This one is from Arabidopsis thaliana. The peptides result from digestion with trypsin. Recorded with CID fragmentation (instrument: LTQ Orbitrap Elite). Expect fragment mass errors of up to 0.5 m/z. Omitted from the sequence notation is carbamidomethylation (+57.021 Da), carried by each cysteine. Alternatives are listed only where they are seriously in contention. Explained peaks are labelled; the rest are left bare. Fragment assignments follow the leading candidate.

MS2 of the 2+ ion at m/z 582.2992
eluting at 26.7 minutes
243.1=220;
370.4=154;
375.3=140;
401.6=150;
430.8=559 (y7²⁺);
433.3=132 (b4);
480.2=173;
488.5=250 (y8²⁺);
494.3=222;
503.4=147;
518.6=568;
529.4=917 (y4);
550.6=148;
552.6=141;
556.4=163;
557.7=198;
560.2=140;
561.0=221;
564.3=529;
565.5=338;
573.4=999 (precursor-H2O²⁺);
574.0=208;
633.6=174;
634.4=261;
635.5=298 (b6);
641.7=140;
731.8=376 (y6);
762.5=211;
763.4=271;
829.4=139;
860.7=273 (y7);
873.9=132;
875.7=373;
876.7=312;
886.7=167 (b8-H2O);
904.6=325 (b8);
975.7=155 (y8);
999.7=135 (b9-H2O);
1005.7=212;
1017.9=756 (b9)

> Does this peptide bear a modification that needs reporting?
No, nothing to report.

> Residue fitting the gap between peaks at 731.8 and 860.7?
The gap is 128.9, which matches glutamate (E), residue mass 129.0.

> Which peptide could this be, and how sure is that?
STDESDRLLK (prob. 0.99)

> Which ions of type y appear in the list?
y4, y6, y7 and y8.

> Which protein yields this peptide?
Chaperone protein ClpC1, chloroplastic (CLPC1, Q9FI56), residues 592 to 601.

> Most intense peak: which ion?
mz=573.4; ion=precursor-H2O²⁺; description=the whole peptide after loss of water

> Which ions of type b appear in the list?
b4, b6, b8 and b9.